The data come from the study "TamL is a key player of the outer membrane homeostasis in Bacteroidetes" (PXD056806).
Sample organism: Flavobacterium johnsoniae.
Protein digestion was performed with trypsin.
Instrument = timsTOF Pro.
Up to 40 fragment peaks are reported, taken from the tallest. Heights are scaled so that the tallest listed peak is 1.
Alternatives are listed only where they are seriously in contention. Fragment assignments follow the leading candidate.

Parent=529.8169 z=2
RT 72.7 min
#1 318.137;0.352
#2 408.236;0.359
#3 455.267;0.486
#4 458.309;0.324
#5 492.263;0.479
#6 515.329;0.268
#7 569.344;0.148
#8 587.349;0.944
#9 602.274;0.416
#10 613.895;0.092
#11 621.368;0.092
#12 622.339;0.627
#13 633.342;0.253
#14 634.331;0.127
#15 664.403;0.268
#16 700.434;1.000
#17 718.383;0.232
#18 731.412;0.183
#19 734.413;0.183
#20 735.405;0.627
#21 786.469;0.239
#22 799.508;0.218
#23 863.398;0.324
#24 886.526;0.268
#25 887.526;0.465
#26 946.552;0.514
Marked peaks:
| m/z | ion |
|---|---|
| 458.309 | y_4 |
| 587.349 | y_5 |
| 700.434 | y_6 |
| 799.508 | y_7 |
| 886.526 | y_8 |
| 569.344 | y_5-H2O |
Peptide: ATSVLELLGR, probability 0.99
Mods: none
Formula: C46H83N13O15
Theoretical neutral mass: 1057.6132 Da
Precursor error: +5.7 ppm
Intensity explained: 31%
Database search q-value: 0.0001
Source protein: ATP-binding protein (Fjoh_3535, A5FE16)
Residues: 508-517
Taxon: Flavobacterium johnsoniae
Precursor neutral mass: 1057.619 Da
Order not fixed by the main ion series: A1-T2, L7-R10